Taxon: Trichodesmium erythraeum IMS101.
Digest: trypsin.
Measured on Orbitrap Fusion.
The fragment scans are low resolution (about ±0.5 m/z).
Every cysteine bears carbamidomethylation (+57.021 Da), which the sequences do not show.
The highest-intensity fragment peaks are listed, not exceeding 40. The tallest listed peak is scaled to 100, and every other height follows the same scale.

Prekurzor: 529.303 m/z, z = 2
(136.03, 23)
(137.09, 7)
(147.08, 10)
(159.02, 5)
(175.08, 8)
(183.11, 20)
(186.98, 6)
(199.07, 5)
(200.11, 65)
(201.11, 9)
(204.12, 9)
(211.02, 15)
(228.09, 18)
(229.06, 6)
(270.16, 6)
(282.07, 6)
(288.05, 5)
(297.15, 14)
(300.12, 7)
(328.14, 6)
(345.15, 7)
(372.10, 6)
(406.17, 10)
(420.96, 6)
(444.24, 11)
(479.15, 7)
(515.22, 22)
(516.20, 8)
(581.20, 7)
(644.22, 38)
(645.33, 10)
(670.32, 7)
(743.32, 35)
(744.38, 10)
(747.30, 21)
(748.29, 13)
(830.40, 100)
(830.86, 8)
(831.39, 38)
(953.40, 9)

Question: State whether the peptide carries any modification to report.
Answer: None to report.

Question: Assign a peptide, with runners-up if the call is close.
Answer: NLSVEAVVAR
Confidence: very high, 99%

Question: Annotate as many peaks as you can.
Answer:
175.08 y1
200.11 a2
211.02 b2-NH3
228.09 b2
297.15 b3-H2O
328.14 y3-NH3
345.15 y3
372.10 y7++
444.24 y4
515.22 y5
516.20 y5 13C
644.22 y6
645.33 y6 13C
743.32 y7
744.38 y7 13C
830.40 y8

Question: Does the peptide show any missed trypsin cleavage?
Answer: No.